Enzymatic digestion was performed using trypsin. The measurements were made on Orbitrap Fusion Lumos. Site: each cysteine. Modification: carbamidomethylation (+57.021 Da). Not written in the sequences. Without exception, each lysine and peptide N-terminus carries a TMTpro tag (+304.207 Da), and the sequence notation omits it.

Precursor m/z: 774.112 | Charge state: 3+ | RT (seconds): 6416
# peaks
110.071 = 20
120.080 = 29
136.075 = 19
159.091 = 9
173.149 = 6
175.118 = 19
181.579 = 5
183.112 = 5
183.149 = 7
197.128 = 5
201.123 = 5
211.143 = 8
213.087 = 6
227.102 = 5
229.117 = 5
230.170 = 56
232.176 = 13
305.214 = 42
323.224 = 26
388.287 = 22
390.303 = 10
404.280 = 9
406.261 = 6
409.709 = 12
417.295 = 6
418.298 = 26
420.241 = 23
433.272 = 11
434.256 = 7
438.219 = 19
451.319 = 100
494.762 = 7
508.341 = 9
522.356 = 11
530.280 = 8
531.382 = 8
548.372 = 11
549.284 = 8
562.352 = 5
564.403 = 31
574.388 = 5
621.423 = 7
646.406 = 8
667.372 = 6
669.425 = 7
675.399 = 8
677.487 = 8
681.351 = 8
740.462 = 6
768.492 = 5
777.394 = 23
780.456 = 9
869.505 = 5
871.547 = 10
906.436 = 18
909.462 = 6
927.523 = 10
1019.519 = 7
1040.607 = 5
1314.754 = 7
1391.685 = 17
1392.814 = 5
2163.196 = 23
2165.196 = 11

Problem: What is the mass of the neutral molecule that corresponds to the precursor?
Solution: Neutral mass: 2319.314 Da; formula: (m/z − 1.00728) × 3.

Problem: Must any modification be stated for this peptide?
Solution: No.

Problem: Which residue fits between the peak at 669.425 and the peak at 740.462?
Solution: Taking the difference yields 71.037, in agreement with alanine (A), residue mass 71.037.

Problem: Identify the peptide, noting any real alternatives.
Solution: DELDELKEAFAK (prob. 0.99)

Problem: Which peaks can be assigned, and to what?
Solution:
| m/z | ion |
|---|---|
| 451.319 | y1 |
| 522.356 | y2 |
| 669.425 | y3 |
| 740.462 | y4 |
| 869.505 | y5 |
| 420.241 | b1 |
| 549.284 | b2 |
| 777.394 | b4 |
| 906.436 | b5 |
| 1019.519 | b6 |
| 120.080 | Imm-F |
| 305.214 | whole tag |
Likely co-fragmented peptide: QFSLFLGK (2+), giving y2 508.341, y3 621.423, b3 667.372, y4 768.492, b4 780.456, b5 927.523, b6 1040.607